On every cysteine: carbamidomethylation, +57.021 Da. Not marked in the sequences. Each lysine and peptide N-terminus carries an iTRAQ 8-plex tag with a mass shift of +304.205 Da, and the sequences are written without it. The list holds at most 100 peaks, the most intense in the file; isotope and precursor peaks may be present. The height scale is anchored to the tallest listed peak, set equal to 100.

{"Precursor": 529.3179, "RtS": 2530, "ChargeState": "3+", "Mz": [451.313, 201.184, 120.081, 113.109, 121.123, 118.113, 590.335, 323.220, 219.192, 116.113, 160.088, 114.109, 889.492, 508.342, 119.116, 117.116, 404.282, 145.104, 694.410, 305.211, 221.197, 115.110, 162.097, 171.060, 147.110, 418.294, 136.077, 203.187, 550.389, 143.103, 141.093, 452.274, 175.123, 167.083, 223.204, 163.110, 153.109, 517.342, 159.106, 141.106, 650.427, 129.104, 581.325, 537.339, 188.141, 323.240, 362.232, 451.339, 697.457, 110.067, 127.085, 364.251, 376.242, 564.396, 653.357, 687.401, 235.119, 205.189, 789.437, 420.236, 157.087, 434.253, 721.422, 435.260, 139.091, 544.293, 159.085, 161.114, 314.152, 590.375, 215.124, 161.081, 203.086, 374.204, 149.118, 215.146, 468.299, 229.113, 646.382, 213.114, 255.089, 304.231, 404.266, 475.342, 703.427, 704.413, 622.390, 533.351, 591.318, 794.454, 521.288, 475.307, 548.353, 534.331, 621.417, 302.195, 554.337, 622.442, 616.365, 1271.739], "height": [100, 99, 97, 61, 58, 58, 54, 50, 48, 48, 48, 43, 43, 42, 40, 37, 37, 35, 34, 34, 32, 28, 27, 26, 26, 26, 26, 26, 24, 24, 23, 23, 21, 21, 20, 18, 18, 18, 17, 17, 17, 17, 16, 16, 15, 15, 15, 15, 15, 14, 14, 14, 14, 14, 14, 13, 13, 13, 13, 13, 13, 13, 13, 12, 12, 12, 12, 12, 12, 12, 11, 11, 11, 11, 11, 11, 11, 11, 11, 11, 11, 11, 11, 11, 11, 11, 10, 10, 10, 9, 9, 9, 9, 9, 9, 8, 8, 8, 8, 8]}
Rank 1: VADLADFVK
Match confidence: high
Mods: only the fixed ones
Chemical formula: C59[13C]14H120N16[15N]2O20
Bond coverage: 6 of 8
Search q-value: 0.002
Protein match: Mitochondrial intermediate peptidase (Mipep, A6H611)
Residues: 116-124
Precursor neutral mass: 1584.932 Da
Residues whose order the peaks leave open: A2-D3, A5-D6
Explained peaks: reporter ion 113.109, reporter ion 114.109, reporter ion 115.110, reporter ion 116.113, reporter ion 117.116, reporter ion 118.113, reporter ion 119.116, reporter ion 121.123, intact tag 305.211, b1 404.282, y1 451.313, y2-NH3 533.351, y2 550.389, b3 590.335, y3 697.457, b4 703.427, b6 889.492

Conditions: The sample derives from Mus musculus. An isogenic pair of normal and Ras-transformed NIH-3T3 mouse fibroblasts was used to test how three chemically different Hsp90 inhibitors (geldanamycin, PU-H71, pochoxime A) change the proteome, and whether transformed cells are more sensitive. Cells were treated at IC25 doses or with DMSO for 24 h, and the eight conditions were multiplexed with iTRAQ 8-plex in three biological experiments, each fractionated before LC-MS/MS. Protein digestion was performed with trypsin. Analysis was carried out on TripleTOF 5600.